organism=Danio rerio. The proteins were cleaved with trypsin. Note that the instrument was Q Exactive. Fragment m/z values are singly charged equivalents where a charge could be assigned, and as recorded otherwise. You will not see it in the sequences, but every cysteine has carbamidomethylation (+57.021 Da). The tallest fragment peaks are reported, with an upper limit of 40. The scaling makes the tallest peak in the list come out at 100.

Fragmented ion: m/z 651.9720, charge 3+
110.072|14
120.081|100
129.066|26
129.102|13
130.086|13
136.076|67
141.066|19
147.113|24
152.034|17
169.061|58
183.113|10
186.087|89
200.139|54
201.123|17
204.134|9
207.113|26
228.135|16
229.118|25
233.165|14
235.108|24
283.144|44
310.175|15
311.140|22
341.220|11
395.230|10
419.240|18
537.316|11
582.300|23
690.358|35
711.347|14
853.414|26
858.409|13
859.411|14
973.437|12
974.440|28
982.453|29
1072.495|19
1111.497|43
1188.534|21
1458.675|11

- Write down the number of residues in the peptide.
  16 residues long.

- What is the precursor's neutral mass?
  1952.894 Da = 3 × (m/z − 1.00728).

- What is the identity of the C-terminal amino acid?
  K, lysine.

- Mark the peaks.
  y1 +K: 147.113
y3 +FT: 395.230
y6 +GTH: 690.358
y7 +Y: 853.414
y8 +E: 982.453
y9 +E: 1111.497
y12 +SFL: 1458.675
b2 +GQ: 186.087
y1-H2O: 129.102
y1-NH3: 130.086
b2-NH3: 169.061
int(FS-CO): 207.113
int(FS): 235.108
int(YF-CO): 283.144
int(YF): 311.140
H immonium: 110.072
F immonium: 120.081
Y immonium: 136.076

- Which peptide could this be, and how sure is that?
  #1 GQYFSFLEEYGTHFTK (confidence 0.99)

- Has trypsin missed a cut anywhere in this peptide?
  Missed sites: 0.

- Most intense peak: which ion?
  The ion at m/z 120.081 is F immonium, corresponding to the immonium ion of phenylalanine.

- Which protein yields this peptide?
  Complement component C9 (c9, B8A565), residues 406 to 421.